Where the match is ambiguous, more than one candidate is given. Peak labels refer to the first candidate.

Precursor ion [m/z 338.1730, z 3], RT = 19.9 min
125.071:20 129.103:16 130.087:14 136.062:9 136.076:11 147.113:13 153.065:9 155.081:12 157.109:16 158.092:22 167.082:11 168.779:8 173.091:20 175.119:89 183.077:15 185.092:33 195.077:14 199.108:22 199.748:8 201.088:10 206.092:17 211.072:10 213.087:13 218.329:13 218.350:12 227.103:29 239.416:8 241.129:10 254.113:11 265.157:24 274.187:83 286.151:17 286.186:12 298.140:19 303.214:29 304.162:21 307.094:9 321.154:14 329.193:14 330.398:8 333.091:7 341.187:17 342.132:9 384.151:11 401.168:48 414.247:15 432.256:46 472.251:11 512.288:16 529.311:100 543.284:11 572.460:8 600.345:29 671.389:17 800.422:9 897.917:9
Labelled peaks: y1 +K 147.113, y2 +R 303.214, y3 +E 432.256, y4 +P 529.311, y4^2 265.157, y5 +A 600.345, y6 +A 671.389, y7 +E 800.422, b2 +DP 213.087, b3 +E 342.132, y1-18 129.103, y1-17 130.087, y2-17 286.186, y3-18 414.247, y4-17 512.288, b2-18 195.077, a2 185.092, internal PEA 298.140
Call: DPEAAPERK
How sure: secure
Precursor mass error: -1.3 ppm
Intensity explained: 38%
Bond coverage: 7 of 8
Termini: one end was not made by the enzyme

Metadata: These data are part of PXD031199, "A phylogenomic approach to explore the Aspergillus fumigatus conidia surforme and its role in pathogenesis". Sample details: material: conidial surface peptides (trypsin shaving); medium: potato dextrose agar. The protease used was trypsin. Tandem mass spectra were obtained on Q Exactive HF.